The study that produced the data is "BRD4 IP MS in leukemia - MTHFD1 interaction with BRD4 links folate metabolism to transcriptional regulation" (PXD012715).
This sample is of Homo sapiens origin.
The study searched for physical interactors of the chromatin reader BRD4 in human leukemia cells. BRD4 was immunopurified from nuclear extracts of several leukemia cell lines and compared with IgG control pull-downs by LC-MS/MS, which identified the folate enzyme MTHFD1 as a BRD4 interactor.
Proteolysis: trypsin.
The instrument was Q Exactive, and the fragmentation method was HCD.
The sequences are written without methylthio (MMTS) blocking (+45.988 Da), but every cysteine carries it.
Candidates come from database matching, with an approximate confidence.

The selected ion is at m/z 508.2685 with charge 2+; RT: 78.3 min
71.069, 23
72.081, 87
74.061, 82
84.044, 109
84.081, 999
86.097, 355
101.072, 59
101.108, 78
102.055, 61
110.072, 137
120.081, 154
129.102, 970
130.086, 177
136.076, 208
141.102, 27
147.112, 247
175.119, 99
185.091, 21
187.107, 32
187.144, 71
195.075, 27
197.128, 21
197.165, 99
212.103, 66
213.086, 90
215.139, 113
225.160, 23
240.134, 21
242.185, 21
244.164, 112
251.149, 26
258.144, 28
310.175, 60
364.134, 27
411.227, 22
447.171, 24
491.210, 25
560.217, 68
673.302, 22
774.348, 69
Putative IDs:
1. KLTICTYK: 0.99
Elemental formula: C45H78N10O12S2
Precursor error: -1.7 ppm
Matched intensity: 69%
Backbone bonds with an ion: 6 of 7
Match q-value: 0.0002
Taxon: Homo sapiens
Peaks accounted for: 74.061 [imm(T)], 84.081 [imm(K-NH3)], 86.097 [imm(L/I)], 101.108 [a1], 129.102 [y1-H2O], 130.086 [y1-NH3], 136.076 [imm(Y)], 147.112 [y1], 225.160 [b2-NH3], 242.185 [b2], 310.175 [y2], 364.134 [internal TIC], 411.227 [y3], 560.217 [y4], 673.302 [y5], 774.348 [y6]